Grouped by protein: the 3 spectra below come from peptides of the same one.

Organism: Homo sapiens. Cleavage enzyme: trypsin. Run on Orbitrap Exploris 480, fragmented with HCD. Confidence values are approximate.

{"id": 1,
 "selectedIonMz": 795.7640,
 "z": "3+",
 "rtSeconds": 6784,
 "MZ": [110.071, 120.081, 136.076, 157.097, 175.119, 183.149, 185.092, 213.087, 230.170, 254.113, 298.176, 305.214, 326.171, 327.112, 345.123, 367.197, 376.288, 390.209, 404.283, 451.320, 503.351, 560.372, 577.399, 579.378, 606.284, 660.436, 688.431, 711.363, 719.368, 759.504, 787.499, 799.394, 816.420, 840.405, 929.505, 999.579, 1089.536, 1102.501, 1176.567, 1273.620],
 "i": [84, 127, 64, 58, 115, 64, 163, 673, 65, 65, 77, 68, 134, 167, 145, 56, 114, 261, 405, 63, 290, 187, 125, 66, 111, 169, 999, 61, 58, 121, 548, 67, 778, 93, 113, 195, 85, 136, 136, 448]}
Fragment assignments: [(157.097, "int. VG"), (175.119, "y1"), (185.092, "int. PS"), (213.087, "int. PD"), (298.176, "int. LPS"), (305.214, "cleaved tag"), (326.171, "int. PDL"), (327.112, "int. PSC[+57.0215]-H2O"), (345.123, "int. PSC[+57.0215]"), (376.288, "a1"), (390.209, "y3"), (404.283, "b1"), (503.351, "b2"), (560.372, "b3"), (606.284, "y5"), (660.436, "a4"), (688.431, "b4"), (719.368, "y6"), (759.504, "a5"), (787.499, "b5"), (799.394, "y7-NH3"), (816.420, "y7"), (929.505, "y8"), (999.579, "b7"), (1089.536, "y9"), (1176.567, "y10"), (1273.620, "y11")]
Leading candidate: [+304.2071]-VVGQVPDLPSC[+57.0215]LPLTDNTR (0.99)

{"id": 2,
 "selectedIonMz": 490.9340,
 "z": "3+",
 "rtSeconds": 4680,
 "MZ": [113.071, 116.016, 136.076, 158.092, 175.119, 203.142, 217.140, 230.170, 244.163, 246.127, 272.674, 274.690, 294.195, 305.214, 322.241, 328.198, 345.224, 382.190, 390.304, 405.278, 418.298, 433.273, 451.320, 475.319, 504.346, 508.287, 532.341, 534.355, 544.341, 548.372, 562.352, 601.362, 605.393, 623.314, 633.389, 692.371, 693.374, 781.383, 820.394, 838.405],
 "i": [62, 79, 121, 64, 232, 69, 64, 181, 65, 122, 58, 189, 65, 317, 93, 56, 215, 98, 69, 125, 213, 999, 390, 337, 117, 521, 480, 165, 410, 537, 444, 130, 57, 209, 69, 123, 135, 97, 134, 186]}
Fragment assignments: [(136.076, "immonium Y"), (158.092, "y1-NH3"), (175.119, "y1"), (305.214, "cleaved tag"), (328.198, "y3-NH3"), (345.224, "y3"), (382.190, "y7-H2O++"), (390.304, "a1"), (418.298, "b1"), (475.319, "b2"), (508.287, "y4"), (534.355, "a3"), (544.341, "b3-H2O"), (562.352, "b3"), (605.393, "a4"), (623.314, "y5"), (633.389, "b4"), (781.383, "y7"), (820.394, "y8-H2O"), (838.405, "y8")]
Leading candidate: [+304.2071]-LGSAGGTDYGLR (0.99)

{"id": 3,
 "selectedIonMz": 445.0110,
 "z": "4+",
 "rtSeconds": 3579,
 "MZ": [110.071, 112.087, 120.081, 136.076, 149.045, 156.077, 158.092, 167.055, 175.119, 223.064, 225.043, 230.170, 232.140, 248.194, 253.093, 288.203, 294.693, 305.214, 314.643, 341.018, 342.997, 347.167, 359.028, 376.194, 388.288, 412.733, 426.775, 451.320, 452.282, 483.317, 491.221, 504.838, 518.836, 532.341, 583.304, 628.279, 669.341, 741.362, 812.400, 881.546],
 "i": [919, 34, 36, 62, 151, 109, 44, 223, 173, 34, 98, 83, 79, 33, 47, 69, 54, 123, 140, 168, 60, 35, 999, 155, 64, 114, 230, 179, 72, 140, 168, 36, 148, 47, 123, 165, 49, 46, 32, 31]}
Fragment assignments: [(110.071, "immonium H"), (112.087, "immonium R-NH3"), (158.092, "y1-NH3"), (175.119, "y1"), (253.093, "int. HD"), (305.214, "cleaved tag"), (314.643, "y5++"), (376.194, "y3"), (426.775, "b2++"), (483.317, "b3++"), (491.221, "y4"), (518.836, "b4++"), (628.279, "y5"), (741.362, "y6"), (812.400, "y7")]
Leading candidate: [+304.2071]-K[+304.2071]DLAIHDNSR (0.99)

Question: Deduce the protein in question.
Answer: Protein unc-45 homolog B (UNC45B, Q8IWX7).

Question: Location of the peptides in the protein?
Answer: KDLAIHDNSR (310-319), VVGQVPDLPSCLPLTDNTR (334-352), LGSAGGTDYGLR (489-500).

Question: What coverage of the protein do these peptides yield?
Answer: The covered part amounts to 41 of 931 residues (4%).